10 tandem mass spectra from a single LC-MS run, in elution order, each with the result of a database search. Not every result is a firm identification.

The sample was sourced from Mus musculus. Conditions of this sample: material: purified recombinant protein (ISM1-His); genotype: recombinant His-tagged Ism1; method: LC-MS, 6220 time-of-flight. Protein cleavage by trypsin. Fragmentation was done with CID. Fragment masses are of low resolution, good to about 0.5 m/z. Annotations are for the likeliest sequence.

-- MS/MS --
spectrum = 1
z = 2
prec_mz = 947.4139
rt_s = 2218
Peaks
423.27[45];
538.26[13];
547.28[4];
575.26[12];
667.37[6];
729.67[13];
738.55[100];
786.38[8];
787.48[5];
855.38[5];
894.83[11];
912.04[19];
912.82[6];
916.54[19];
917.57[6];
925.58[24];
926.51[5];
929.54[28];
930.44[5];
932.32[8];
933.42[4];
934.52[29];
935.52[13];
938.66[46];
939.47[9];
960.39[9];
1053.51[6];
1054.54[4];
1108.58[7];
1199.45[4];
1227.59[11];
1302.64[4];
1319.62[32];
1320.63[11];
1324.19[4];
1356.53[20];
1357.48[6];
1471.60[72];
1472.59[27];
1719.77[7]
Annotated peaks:
y3 +TFR 423.27
y4 +D 538.26
y5 +E 667.37
y8 +PGI 934.52
y9 +C[+71.0371] 1108.58
y11 +PN 1319.62
y12^2+ +R 738.55
b4 575.26
b6 +PN 786.38
b7 +C[+71.0371] 960.39
b10 +PGI 1227.59
b11 +E 1356.53
b12 +D 1471.60
b14 +TF 1719.77
y8-18 916.54
y11-17 1302.64
y12-18^2+ 729.67
a4 547.28
a7 932.32
parent-18^2+ 938.66
b6 13C 787.48
y8-18 13C 917.57
y8 13C 935.52
y11 13C 1320.63
b11 13C 1357.48
b12 13C 1472.59
Peptide candidates:
#1 [+27.9949]-TC[+71.0371]DRPNC[+71.0371]PGIEDTFR, low

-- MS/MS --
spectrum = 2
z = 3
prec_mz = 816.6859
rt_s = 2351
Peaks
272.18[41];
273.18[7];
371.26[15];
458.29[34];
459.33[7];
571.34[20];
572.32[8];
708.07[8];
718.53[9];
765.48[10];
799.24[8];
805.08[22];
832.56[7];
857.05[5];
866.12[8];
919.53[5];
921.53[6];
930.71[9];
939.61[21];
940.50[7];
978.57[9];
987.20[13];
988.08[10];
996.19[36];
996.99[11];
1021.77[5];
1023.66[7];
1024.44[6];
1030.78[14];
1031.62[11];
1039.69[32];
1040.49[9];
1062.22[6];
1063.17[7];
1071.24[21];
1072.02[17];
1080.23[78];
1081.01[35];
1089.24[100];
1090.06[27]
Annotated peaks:
y2 +PR 272.18
y3 +V 371.26
y4 +S 458.29
y5 +L 571.34
y6 +F 718.53
y7 +N 832.56
y8 +S 919.53
b9 1024.44
b13^2+ 708.07
b14^2+ +D 765.48
b16^2+ +SN 866.12
b17^2+ +F 939.61
b18^2+ +L 996.19
b19^2+ +S 1039.69
b20^2+ +V 1089.24
b16-18^2+ 857.05
b20-18^2+ 1080.23
y4 13C 459.33
y5 13C 572.32
Peptide candidates:
#1 SGDQDDKYDSTSDDSNFLSVPR, high
Formula: C100H150N28O44 | Error: -0.1 ppm | Explained intensity: 63%

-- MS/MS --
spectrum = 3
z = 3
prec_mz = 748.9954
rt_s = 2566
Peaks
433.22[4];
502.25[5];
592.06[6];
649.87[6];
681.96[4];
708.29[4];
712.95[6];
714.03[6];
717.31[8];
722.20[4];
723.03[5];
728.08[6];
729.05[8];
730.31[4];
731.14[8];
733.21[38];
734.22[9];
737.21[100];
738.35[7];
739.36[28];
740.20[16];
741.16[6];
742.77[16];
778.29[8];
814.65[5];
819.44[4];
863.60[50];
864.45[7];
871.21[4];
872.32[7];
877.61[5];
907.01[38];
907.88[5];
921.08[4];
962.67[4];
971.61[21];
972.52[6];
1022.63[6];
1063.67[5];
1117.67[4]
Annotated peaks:
y6 778.29
y9^2+ +YIK 592.06
y11^2+ +ED 714.03
y14^2+ +PSD 863.60
y15^2+ +S 907.01
y16^2+ +E 971.61
b3 +[+27.9949]-C[+71.0371]TE 433.22
b7 819.44
b4-18 502.25
Peptide candidates:
#1 [+27.9949]-C[+71.0371]TESPSDEDYIKQFQEAR, low

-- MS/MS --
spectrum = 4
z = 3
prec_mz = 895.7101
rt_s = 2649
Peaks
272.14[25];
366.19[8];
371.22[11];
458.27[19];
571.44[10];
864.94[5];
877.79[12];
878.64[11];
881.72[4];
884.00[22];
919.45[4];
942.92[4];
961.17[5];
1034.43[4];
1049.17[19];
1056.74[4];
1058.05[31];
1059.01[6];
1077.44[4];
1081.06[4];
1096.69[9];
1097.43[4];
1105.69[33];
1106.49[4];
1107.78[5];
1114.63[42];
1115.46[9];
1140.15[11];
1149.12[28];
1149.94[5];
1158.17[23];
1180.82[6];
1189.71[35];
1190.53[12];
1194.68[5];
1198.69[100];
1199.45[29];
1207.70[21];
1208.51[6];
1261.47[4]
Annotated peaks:
y2 +PR 272.14
y3 +V 371.22
y4 +S 458.27
y5 +L 571.44
y8 +SNF 919.45
y9 +D 1034.43
b11 1261.47
b16^2+ 884.00
b19^2+ +SNF 1058.05
b20^2+ +L 1114.63
b21^2+ +S 1158.17
b22^2+ +V 1207.70
b21-18^2+ 1149.12
b22-18^2+ 1198.69
b19-18^2+ or b19-17^2+ 1049.17
y19^2+ or b20-18^2+ 1105.69
Peptide candidates:
#1 TNSGDQDDKYDSTSDDSNFLSVPR, carrying a sodium ion in place of a proton (+21.982 Da) at an undetermined site, low

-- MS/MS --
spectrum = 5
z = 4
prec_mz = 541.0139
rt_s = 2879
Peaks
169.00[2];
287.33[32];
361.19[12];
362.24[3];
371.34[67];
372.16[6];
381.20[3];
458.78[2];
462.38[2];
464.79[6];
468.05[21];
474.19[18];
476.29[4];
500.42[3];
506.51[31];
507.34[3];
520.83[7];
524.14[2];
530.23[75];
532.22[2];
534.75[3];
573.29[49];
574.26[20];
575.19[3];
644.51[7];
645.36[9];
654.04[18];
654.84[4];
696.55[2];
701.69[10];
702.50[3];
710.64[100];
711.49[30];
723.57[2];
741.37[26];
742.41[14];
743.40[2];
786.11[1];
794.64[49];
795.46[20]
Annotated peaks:
y2 +WR 361.19
y3 +D 476.29
y4 +P 573.29
y4^2+ 287.33
y6 +PA 741.37
y6^2+ 371.34
b3 +DQH 381.20
b11^2+ 654.04
b12^2+ +L 710.64
b13^3+ +P 506.51
b14^2+ +A 794.64
b14^3+ 530.23
b12^3+ or b8^2+ 474.19
b12-18^2+ or b12-17^2+ 701.69
y2 13C 362.24
y4 13C 574.26
y6 13C 742.41
Peptide candidates:
#1 DQHPENKPSWSLPAPDWR with an M+1 precursor, high
Formula: C97H138N28O29 | Explained intensity: 79%

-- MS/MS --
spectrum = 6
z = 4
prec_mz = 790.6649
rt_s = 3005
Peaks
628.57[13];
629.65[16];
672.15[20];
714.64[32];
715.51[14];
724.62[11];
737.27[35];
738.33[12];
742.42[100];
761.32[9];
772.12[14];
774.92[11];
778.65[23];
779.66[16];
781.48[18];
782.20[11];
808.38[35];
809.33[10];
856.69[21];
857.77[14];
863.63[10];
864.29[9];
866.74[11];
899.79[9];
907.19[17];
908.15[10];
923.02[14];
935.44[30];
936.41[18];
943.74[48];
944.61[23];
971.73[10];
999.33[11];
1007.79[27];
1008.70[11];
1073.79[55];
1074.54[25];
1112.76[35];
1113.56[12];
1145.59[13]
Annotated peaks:
y14^2+ 714.64
y17^2+ +QGV 856.69
y18^2+ +C[+71.0371] 943.74
y19^2+ +Q 1007.79
y21^2+ +PI 1112.76
y21^3+ 742.42
b6 737.27
b8 +PT 935.44
b10 +PI 1145.59
b12^2+ +QC[+71.0371] 724.62
b15^2+ +QGV 866.74
b6 13C 738.33
b8 13C 936.41
Peptide candidates:
#1 KSEYTQPTPIQC[+71.0371]QGVPVALSGRDMIGIAK with an M+1 precursor, low

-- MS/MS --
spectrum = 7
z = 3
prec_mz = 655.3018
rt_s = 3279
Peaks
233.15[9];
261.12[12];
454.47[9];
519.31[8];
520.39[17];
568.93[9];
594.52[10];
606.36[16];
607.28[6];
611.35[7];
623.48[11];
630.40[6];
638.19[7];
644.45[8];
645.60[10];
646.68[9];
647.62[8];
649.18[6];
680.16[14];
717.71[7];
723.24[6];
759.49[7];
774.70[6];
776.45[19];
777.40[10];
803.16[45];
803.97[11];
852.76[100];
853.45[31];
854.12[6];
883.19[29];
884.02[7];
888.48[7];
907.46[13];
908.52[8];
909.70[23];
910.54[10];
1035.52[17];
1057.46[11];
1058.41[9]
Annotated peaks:
y4 519.31
y5 +S 606.36
y7 +GI 776.45
y8 +M 907.46
y8^2+ 454.47
b5 611.35
b9 1057.46
b11^2+ +MG 623.48
b12^2+ +I 680.16
b13^2+ +S 723.24
b15^2+ +QM 852.76
b16^2+ +L 909.70
y7-17 759.49
b9-18^2+ 520.39
y5 13C 607.28
y7 13C 777.40
y8 13C 908.52
Peptide candidates:
#1 FGDYQC[+71.0371]NSAMGISQMLK, high

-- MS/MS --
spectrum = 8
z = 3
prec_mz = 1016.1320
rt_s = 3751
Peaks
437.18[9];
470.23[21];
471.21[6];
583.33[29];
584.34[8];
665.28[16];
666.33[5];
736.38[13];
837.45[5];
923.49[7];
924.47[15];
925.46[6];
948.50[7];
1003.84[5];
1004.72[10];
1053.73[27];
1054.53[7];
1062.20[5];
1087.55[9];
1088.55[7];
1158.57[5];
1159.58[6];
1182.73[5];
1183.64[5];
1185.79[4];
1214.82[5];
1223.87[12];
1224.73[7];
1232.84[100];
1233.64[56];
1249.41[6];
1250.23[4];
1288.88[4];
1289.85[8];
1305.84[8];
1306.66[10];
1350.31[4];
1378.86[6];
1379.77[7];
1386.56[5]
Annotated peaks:
y3 +FDR 437.18
y5 +DI 665.28
y6 +A 736.38
y7 +T 837.45
y8 +S 924.47
y9 +Y 1087.55
y10 +A 1158.57
y12 +EV 1386.56
y17^2+ 1004.72
y18^2+ +P 1053.73
y21^2+ +PSC[+71.0371] 1232.84
b4 470.23
b5 +L 583.33
b18^2+ 1062.20
b23^2+ 1305.84
b8-18 923.49
b21-18^2+ 1182.73
y21-18^2+ or y21-17^2+ 1223.87
b4 13C 471.21
b5 13C 584.34
y5 13C 666.33
y8 13C 925.46
y9 13C 1088.55
Peptide candidates:
#1 [+27.9949]-VINDLPSC[+71.0371]PC[+71.0371]SYPTEVAYSTADIFDR, low

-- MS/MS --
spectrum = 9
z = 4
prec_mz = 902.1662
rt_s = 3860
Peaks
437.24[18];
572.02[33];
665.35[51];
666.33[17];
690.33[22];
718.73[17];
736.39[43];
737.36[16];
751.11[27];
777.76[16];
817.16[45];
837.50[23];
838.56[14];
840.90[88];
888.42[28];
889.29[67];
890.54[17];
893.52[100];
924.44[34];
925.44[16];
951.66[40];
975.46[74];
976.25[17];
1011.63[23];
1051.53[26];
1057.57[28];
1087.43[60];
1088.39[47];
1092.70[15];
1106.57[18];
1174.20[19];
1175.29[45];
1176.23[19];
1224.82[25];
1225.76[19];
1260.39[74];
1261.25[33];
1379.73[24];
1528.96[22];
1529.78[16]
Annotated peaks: no ion series assigned
Peptide candidates: unassigned

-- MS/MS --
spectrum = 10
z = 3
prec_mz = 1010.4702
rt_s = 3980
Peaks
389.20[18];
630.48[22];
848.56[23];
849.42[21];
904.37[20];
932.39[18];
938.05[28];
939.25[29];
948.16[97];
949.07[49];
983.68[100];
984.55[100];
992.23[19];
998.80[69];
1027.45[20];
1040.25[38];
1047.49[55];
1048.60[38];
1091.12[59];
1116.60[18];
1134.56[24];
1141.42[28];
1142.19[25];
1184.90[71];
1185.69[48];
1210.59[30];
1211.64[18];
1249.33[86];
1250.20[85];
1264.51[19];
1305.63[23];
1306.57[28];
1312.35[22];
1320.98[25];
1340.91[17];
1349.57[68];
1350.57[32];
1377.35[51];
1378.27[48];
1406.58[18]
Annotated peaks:
y3 +ITR 389.20
y5 +QL 630.48
y9 1047.49
y10 +Y 1210.59
y13^2+ +HC[+71.0371]C[+71.0371] 848.56
y15^2+ +AQ[+0.9840] 948.16
y17^2+ +LA 1040.25
y18^2+ +T 1091.12
y19^2+ +T 1141.42
y20^2+ +S 1184.90
y21^2+ +E 1249.33
y22^2+ +L 1306.57
y23^2+ +S 1349.57
y24^2+ +L 1406.58
y24^3+ 938.05
b11 1134.56
b17^2+ 992.23
b22^2+ 1264.51
b23^2+ +L 1320.98
b24^2+ +I 1377.35
b9-18 932.39
b11-18 1116.60
b23-18^2+ 1312.35
y14-17^2+ or y14-18^2+ 904.37
y9 13C 1048.60
y10 13C 1211.64
Peptide candidates:
#1 SMLSLESTTLAAQ[+0.9840]HC[+71.0371]C[+71.0371]YGDNMQLITR, low
#2 SMLSLESTTLAAQHC[+71.0371]C[+71.0371]YGDN[+0.9840]MQLITR, very low